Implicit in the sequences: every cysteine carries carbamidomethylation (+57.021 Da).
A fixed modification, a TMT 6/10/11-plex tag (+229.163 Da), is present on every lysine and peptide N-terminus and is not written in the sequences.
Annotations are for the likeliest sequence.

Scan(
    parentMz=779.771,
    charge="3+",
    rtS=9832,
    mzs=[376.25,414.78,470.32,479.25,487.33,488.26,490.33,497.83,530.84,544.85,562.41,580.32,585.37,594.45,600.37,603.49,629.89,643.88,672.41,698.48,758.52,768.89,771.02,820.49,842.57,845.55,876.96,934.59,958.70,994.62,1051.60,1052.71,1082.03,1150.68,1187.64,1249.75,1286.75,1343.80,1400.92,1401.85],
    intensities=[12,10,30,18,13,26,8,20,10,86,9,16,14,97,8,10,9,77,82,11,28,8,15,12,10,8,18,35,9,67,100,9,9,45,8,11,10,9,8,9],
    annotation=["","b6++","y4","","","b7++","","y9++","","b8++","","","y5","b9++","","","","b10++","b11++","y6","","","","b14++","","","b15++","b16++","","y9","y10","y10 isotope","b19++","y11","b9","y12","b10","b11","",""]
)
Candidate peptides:
1) AVGM[+15.9949]HSFLVVGPQALDPVVR (confidence 0.99)
Chemical formula: C103[13C]4H174N27[15N]O28S | Monoisotopic mass: 2336.2878 Da | Explained intensity: 79% | Bonds covered: 10 of 19 | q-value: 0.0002 | Organism: Homo sapiens | Observed mass: 2336.291 Da

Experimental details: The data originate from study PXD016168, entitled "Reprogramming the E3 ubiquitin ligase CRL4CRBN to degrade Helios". Species sampled: Homo sapiens. Sample details: run type: fraction series; strain: Jurkat; material: cells; health: T-cell acute lymphoblastic leukemia cell line; time: 4 hours; tmt channels: vehicle (DMSO) x3, ALV1 1 µM, ALV2 1 µM; fraction: 7. Digest: trypsin. Acquisition details: instrument Orbitrap Fusion Lumos, fragmentation CID. Fragment masses are of low resolution, good to about 0.5 m/z.